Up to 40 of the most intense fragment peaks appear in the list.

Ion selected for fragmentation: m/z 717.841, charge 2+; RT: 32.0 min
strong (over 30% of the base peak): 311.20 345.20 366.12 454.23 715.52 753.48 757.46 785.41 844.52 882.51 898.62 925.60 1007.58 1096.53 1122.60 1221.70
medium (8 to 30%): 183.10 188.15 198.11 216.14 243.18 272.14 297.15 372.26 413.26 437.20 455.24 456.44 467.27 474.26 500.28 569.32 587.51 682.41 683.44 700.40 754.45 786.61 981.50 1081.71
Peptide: (-17.03)-QAGVDVEAGYESVK
How sure: 90%
PTMs: cyclisation to pyroglutamate on the N-terminus | Elemental formula: C62H95N15O24 | Explained intensity: 18% | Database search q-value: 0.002 | Precursor neutral mass: 1433.667 Da | Order not fixed by the main ion series: Q1-A2, G3-V4, A8-K14
Ions assigned: [(454.23, "b5"), (882.51, "y8"), (753.48, "y7"), (1096.53, "y10"), (682.41, "y6 or b7"), (183.10, "b2"), (981.50, "y9"), (437.20, "b5-NH3")]

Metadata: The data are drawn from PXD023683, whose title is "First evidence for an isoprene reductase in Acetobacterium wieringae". Conditions of this sample: organism: enrichment culture (Acetobacterium wieringae and Comamonas sp.); material: cells; medium: H2/bicarbonate minimal medium; treatment: no isoprene; time: 10 days. Proteolytic enzyme: trypsin. Fragmentation by HCD; spectra measured on Orbitrap Fusion Lumos. Fragment masses are of low resolution, good to about 0.5 m/z.